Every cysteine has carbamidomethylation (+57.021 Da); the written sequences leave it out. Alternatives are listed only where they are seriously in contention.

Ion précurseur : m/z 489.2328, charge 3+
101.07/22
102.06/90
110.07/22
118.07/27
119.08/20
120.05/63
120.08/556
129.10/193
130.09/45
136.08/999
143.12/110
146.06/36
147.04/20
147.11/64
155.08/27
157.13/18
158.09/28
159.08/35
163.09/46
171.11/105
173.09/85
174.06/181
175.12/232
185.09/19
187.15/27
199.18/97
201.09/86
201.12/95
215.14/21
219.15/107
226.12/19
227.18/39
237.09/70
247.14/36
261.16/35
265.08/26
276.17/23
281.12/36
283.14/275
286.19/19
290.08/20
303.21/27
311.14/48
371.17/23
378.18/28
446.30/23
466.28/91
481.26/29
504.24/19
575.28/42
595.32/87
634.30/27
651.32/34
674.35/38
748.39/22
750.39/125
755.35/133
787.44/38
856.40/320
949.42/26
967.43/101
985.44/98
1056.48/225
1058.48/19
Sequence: YFVAETCEYKR - near certain
Mods: only the fixed ones
Calculated mass: 1464.6708 Da
Mass error: +4.0 ppm
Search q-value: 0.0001
Order not shown by the fragments: Y1-F2
Peak identities: 102.06 imm. E | 120.08 imm. F | 136.08 imm. Y | 143.12 int(VA-CO) | 158.09 y1-NH3 | 171.11 int(VA) | 173.09 int(AE-CO) | 175.12 y1 | 201.09 int(AE) | 219.15 int(FV-CO) | 247.14 int(FV) | 283.14 a2 | 286.19 y2-NH3 | 290.08 int(CE) | 303.21 y2 | 311.14 b2 | 378.18 y5++ | 466.28 y3 | 595.32 y4 | 755.35 y5 | 856.40 y6 | 967.43 y7-H2O | 985.44 y7 | 1056.48 y8

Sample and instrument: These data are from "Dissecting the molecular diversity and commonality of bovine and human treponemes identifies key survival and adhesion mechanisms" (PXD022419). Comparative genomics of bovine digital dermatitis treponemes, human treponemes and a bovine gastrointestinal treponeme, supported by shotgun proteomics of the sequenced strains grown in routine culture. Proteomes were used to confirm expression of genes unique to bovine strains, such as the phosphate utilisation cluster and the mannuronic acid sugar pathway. The sample: organism: Treponema sp. T19; material: cell pellet. Protease: trypsin. The spectra were recorded on Q Exactive.